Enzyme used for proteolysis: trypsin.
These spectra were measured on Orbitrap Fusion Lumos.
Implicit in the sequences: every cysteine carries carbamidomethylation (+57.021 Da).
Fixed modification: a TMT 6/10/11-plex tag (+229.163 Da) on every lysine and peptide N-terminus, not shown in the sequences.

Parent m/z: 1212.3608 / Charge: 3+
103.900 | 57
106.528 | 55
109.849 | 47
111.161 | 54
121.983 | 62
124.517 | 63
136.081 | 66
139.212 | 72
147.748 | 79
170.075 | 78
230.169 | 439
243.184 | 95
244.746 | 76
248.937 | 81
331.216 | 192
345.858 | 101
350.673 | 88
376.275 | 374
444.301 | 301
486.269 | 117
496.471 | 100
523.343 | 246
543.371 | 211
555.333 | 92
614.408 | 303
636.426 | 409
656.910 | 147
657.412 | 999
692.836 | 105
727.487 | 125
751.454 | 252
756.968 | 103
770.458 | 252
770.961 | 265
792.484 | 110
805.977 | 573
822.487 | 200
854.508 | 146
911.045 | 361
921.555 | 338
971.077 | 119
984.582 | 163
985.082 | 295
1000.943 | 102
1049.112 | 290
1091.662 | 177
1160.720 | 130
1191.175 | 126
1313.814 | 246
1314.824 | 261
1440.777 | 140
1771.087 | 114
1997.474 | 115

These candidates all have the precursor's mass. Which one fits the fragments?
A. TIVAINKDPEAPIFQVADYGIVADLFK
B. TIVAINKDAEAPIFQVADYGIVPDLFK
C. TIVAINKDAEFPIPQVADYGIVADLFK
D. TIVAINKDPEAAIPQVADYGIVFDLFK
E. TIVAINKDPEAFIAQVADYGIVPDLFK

Select A (TIVAINKDPEAPIFQVADYGIVADLFK). The b and y ions that match come to 21 for A, 11 for B, 17 for C, 13 for D and 13 for E.

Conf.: high, 99%
Annotated peaks:
tag ion	230.169
b1	331.216
y1	376.275
b2	444.301
internal PIFQ	486.269
y2	523.343
b3	543.371
b4	614.408
y3	636.426
b8 2+	657.412
b5	727.487
y4	751.454
b10 2+	770.458
b10 2+ 13C	770.961
b11 2+	805.977
y5	822.487
b12 2+	854.508
b13 2+	911.045
y6	921.555
b14 2+	984.582
b14 2+ 13C	985.082
y8	1091.662
b18 2+	1191.175
b8	1313.814
b8 13C	1314.824
y11	1440.777